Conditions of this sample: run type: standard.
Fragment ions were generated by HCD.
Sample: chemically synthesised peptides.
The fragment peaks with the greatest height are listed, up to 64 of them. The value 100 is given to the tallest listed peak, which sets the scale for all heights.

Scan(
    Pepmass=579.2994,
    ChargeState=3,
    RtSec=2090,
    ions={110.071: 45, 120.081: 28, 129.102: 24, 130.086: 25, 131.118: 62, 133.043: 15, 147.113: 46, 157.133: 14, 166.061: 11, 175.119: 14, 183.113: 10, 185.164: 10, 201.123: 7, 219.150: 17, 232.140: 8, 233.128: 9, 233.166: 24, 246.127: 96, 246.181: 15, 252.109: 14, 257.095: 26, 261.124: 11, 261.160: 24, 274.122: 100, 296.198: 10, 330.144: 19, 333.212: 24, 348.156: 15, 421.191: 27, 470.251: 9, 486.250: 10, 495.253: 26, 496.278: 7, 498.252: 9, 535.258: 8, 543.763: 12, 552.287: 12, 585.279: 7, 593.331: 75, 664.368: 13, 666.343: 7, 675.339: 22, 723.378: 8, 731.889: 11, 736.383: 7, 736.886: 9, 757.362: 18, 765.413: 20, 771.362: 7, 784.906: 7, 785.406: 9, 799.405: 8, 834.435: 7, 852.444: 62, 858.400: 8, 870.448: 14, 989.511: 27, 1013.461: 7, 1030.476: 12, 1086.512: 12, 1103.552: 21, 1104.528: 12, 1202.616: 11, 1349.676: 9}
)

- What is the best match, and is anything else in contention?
  IC[Carbamidomethyl]IFVNHSTAPYSVK
Est. probability: 0.99
Competing matches: none close

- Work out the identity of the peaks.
  m/z 274.122: b2
m/z 246.127: a2
m/z 593.331: y5
m/z 852.444: y8
m/z 147.113: y1
m/z 110.071: H immonium
m/z 120.081: F immonium
m/z 989.511: y9
m/z 421.191: internal C[Carbamidomethyl]IF
m/z 495.253: y9++
m/z 130.086: y1-NH3
m/z 261.160: internal IF
m/z 233.166: internal IF-CO
m/z 129.102: y1-H2O
m/z 333.212: y3
m/z 675.339: y12++
m/z 1103.552: y10
m/z 765.413: y7
m/z 330.144: internal PYS-H2O
m/z 133.043: C(cam) immonium
m/z 246.181: y2
m/z 348.156: internal PYS
m/z 252.109: internal NH
m/z 664.368: y6
m/z 552.287: y10++
m/z 1086.512: y10-NH3
m/z 543.763: y10-NH3++
m/z 261.124: internal PY
m/z 1202.616: y11
m/z 731.889: y13++
m/z 486.250: b8++
m/z 233.128: internal PY-CO
m/z 1349.676: y12
m/z 723.378: y13-NH3++
m/z 834.435: y8-H2O
m/z 666.343: y12-H2O++
m/z 496.278: y4

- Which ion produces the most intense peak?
  The ion observed at m/z 274.122 is b2. It represents the first 2 residues (IC), charge 1+.

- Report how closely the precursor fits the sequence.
  By calculation the m/z is 579.2994, which means an error of 0.0 ppm.

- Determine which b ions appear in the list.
  b2 and b8.

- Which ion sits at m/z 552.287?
  The signal at m/z 552.287 corresponds to y10++, namely the last 10 residues (NHSTAPYSVK), charge 2+.